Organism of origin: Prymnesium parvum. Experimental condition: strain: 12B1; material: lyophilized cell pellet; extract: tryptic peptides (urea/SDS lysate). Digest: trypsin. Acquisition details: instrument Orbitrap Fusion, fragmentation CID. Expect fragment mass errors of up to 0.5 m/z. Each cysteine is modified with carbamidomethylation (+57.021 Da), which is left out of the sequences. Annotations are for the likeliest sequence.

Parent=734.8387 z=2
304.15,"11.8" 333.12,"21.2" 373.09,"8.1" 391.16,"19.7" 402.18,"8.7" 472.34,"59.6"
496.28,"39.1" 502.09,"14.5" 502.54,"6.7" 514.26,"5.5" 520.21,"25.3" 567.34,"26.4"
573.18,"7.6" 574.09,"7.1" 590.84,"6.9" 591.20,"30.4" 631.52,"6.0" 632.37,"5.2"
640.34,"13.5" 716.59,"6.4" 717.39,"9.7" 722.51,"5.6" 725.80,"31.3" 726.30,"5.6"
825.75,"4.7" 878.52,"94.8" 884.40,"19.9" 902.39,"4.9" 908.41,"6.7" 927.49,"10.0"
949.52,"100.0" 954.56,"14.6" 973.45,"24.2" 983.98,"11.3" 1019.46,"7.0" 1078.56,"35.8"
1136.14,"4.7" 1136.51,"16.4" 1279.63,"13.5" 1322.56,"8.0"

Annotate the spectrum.
y2 +WK = 333.12, y3 +Y = 496.28, y4 +A = 567.34, y7 +PTL = 878.52, y8 +A = 949.52, y9 +E = 1078.56, y11 +NS = 1279.63, y11^2 = 640.34, b2 +(ac)-M(ox)N = 304.15, b3 +S = 391.16, b4 +E = 520.21, b5 +A = 591.20, b8 +PTL = 902.39, b9 +A = 973.45, b10 +Y = 1136.51, b11 +W = 1322.56, y11-H2O^2 = 631.52, b3-H2O = 373.09, b4-H2O = 502.09, b5-H2O = 573.18, b8-H2O = 884.40, p-H2O^2 = 725.80

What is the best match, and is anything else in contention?
(ac)-M(ox)NSEAPTLAYWK
Conf.: 0.99